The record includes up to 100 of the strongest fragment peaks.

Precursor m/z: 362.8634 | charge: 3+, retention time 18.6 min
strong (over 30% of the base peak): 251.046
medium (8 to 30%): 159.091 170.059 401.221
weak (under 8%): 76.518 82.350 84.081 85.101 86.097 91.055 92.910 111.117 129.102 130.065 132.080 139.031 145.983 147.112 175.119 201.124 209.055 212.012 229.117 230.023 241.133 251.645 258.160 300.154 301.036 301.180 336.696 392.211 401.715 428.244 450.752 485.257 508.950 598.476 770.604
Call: WVEAVGNRR, probability 0.99
Precursor mass error: -4.3 ppm
Explained intensity: 25%
Source protein: Putative Proteasome, alpha subunit (NITMOv2_0804, A0A0K2G8P9)
Protein positions: 8-16
Taxon: Nitrospira moscoviensis
Order not fixed by the main ion series: G6-R8
Peak annotations: imm W at 159.091 | y1 at 175.119 | y4^2+ at 251.645 | a2 at 258.160 | internal VEA at 300.154 | y5^2+ at 301.180 | y6^2+ at 336.696 | y7-H2O^2+ at 392.211 | y7^2+ at 401.221 | y8^2+ at 450.752 | y4-NH3 at 485.257

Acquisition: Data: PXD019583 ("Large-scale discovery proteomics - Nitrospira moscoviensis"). Taxon: Nitrospira moscoviensis. Cleavage enzyme: trypsin. Instrument used: Q Exactive.